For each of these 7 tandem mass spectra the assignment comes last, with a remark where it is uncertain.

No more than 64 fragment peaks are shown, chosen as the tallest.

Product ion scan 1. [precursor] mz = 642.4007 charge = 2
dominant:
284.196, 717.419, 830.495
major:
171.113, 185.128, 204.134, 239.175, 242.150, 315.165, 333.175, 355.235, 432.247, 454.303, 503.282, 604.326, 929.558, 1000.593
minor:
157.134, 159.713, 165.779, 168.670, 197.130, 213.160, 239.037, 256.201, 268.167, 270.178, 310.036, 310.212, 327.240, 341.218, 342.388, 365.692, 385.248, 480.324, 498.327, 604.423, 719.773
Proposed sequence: LAVEALVRTRR
Confidence in the match: 60%
Runners-up: something else 40%
Neutral mass: 1282.787 Da
Fragment annotation: y8+ at 1000.593 | b2+ at 185.128 | b3+ at 284.196 | a2+ at 157.134 | a3+ at 256.201

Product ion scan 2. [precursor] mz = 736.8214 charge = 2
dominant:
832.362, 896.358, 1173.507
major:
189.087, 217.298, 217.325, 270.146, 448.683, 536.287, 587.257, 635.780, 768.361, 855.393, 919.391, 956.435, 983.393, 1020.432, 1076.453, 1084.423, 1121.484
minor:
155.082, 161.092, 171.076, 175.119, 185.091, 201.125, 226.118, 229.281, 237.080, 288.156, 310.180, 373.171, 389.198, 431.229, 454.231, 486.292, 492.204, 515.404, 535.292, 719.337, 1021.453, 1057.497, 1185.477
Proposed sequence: TSVTTSPQSDM(+15.99)M(+15.99)R
Confidence in the match: 99%
Runners-up: n/a
Chemical formula: C56H97N17O25S2
Species: Homo sapiens
Neutral mass: 1471.628 Da
Fragment annotation: y1+ at 175.119 | y7+ at 896.358 | y7++ at 448.683 | y8+ at 983.393 | y8++ at 492.204 | y9+ at 1084.423 | y10+ at 1185.477 | b2+ at 189.087 | b3+ at 288.156 | b4+ at 389.198 | y7-CH4SO+ at 832.362 | y8-CH4SO+ at 919.391 | y10-CH4SO+ at 1121.484 | b2-H2O+ at 171.076 | b3-H2O+ at 270.146 | a2+ at 161.092

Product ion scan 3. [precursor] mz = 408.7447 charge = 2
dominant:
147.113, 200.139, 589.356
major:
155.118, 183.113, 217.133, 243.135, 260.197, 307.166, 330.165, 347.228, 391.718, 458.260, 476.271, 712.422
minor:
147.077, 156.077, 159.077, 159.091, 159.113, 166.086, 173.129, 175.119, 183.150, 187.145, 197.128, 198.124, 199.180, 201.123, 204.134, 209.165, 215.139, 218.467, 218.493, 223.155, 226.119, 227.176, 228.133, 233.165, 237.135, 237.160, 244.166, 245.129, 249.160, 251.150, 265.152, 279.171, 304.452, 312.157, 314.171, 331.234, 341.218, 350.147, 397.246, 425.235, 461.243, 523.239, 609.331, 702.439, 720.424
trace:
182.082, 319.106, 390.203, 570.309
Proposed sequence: NLLESLK
Confidence in the match: 99%
Runners-up: n/a
Chemical formula: C36H65N9O12
Species: Homo sapiens
Neutral mass: 815.475 Da
Fragment annotation: y1+ at 147.113 | y2+ at 260.197 | y3+ at 347.228 | y4+ at 476.271 | y5+ at 589.356 | y6+ at 702.439 | b2+ at 228.133 | b3+ at 341.218 | y4-H2O+ at 458.260 | a2+ at 200.139 | SL-CO internal at 173.129 | SL-H2O internal at 183.113 | LL-CO internal at 199.180 | SL internal at 201.123 | LE-CO internal at 215.139 | LL internal at 227.176 | LE internal at 243.135 | LES-H2O internal at 312.157 | LES internal at 330.165

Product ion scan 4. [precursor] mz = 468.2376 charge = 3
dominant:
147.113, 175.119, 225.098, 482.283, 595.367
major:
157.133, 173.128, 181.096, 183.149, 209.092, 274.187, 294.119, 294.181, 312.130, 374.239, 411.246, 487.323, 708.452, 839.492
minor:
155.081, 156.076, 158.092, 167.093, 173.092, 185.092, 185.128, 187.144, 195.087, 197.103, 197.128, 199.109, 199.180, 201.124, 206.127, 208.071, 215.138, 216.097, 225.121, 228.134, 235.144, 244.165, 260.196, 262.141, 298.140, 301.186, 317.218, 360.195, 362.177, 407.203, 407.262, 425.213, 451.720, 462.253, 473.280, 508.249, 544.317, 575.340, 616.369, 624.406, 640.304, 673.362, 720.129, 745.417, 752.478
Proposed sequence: SHSITNM(+15.99)EIGGLK
Confidence in the match: 99%
Runners-up: n/a
Chemical formula: C58H99N17O21S
Species: Homo sapiens
Neutral mass: 1401.691 Da
Fragment annotation: y1+ at 147.113 | y2+ at 260.196 | y3+ at 317.218 | y4+ at 374.239 | y5+ at 487.323 | y5++ at 244.165 | y6+ at 616.369 | b2+ at 225.098 | b3+ at 312.130 | b4+ at 425.213 | b6+ at 640.304 | b3-H2O+ at 294.119 | b4-H2O+ at 407.203 | b5-H2O+ at 508.249 | a2+ at 197.103 | IGG internal at 228.134

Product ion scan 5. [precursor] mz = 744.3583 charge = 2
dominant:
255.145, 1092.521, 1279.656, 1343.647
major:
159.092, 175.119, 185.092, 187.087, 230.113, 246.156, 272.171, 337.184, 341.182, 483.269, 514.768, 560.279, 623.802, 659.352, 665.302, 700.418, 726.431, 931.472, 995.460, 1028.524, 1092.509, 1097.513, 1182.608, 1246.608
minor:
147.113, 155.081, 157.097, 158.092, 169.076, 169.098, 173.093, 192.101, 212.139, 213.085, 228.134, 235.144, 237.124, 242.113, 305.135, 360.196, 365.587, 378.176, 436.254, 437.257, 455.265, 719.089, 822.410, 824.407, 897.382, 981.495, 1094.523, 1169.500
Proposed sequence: SGPPGPPGGPGM(+15.99)PPGGR
Confidence in the match: 90%
Runners-up: n/a
Chemical formula: C63H98N20O20S
Species: Homo sapiens
Neutral mass: 1486.702 Da
Fragment annotation: y1+ at 175.119 | y5+ at 483.269 | y11+ at 995.460 | y12+ at 1092.521 | y14+ at 1246.608 | y14++ at 623.802 | y15+ at 1343.647 | b3+ at 242.113 | y1-NH3+ at 158.092 | y11-CH4SO+ at 931.472 | y12-CH4SO+ at 1028.524 | y15-CH4SO+ at 1279.656 | b5-H2O+ at 378.176

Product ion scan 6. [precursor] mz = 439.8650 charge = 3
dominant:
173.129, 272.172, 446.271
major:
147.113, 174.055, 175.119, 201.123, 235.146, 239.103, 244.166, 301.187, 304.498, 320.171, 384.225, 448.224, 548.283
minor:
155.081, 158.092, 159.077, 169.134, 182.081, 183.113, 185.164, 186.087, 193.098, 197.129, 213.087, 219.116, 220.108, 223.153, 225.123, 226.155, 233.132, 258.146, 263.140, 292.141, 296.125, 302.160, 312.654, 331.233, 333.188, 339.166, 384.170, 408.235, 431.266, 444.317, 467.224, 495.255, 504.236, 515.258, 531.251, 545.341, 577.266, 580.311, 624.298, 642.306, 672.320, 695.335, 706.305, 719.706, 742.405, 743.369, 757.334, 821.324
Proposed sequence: M(+15.99)VHIDEEM(+15.99)GPK
Confidence in the match: 90%
Runners-up: n/a
Chemical formula: C54H88N14O20S2
Species: Homo sapiens
Neutral mass: 1316.573 Da
Fragment annotation: y1+ at 147.113 | y2+ at 244.166 | y3+ at 301.187 | y4+ at 448.224 | y5+ at 577.266 | y6+ at 706.305 | b3+ at 384.170 | y2-H2O+ at 226.155 | y4-CH4SO+ at 384.225 | y6-CH4SO+ at 642.306 | y7-CH4SO+ at 757.334 | b2-CH4SO+ at 183.113 | b3-CH4SO+ at 320.171 | b5-CH4SO+ at 548.283 | a2+ at 219.116

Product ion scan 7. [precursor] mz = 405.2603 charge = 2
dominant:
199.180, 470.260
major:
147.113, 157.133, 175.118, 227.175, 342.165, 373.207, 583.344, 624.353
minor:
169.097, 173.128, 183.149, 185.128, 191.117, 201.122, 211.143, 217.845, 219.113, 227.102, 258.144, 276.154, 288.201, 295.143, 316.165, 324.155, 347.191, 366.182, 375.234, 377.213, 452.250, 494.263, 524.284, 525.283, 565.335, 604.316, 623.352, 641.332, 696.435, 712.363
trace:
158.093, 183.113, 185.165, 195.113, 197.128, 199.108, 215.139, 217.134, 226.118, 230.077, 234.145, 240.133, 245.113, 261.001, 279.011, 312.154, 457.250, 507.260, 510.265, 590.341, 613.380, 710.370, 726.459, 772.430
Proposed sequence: IILPPEK
Confidence in the match: 99%
Runners-up: n/a
Chemical formula: C39H68N8O10
Species: Homo sapiens
Neutral mass: 808.506 Da
Fragment annotation: y1+ at 147.113 | y2+ at 276.154 | y3+ at 373.207 | y4+ at 470.260 | y5+ at 583.344 | y6+ at 696.435 | b2+ at 227.175 | y2-H2O+ at 258.144 | y4-H2O+ at 452.250 | y5-H2O+ at 565.335 | a2+ at 199.180 | LP-CO internal at 183.149 | PP internal at 195.113 | PE-CO internal at 199.108 | LP internal at 211.143 | PE internal at 227.102 | PPE internal at 324.155

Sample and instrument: Sample organism: Homo sapiens. The digest was prepared with trypsin. Spectra were acquired on Q Exactive HF. Fragment m/z values are singly charged equivalents where a charge could be assigned, and as recorded otherwise.